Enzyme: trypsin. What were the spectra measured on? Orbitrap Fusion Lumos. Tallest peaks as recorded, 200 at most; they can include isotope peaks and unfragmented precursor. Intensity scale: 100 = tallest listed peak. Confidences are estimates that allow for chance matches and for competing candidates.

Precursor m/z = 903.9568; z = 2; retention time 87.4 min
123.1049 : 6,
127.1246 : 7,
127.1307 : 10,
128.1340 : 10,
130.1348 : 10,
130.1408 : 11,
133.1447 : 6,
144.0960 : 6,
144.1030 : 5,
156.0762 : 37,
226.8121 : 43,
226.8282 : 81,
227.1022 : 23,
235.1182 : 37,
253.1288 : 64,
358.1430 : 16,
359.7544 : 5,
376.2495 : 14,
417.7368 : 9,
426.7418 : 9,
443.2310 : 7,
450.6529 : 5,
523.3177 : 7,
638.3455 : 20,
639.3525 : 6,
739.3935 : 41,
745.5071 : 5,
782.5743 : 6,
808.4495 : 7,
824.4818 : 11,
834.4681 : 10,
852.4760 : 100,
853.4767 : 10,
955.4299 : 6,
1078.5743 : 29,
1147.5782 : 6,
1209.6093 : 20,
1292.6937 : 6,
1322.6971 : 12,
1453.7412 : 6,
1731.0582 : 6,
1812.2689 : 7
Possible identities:
1. [TMTpro]-AFDTLPEMIMTPH | confident, 99%
Modifications: a TMTpro tag on the N-terminus
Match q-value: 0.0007
Observed mass: 1805.899 Da
Specificity: one end was not made by the enzyme
Identified fragments: reporter ion = 127.1246 | reporter ion = 127.1307 | reporter ion = 128.1340 | reporter ion = 130.1348 | reporter ion = 130.1408 | reporter ion = 133.1447 | y1 = 156.0762 | PE internal = 227.1022 | y2-18 = 235.1182 | y2 = 253.1288 | PEM internal = 358.1430 | b1 = 376.2495 | IMTP internal = 443.2310 | b2 = 523.3177 | b3 = 638.3455 | b3+i = 639.3525 | b4 = 739.3935 | a5 = 824.4818 | b5-18 = 834.4681 | b5 = 852.4760 | b5+i = 853.4767 | y8 = 955.4299 | b7 = 1078.5743 | b8 = 1209.6093 | b9 = 1322.6971 | b10 = 1453.7412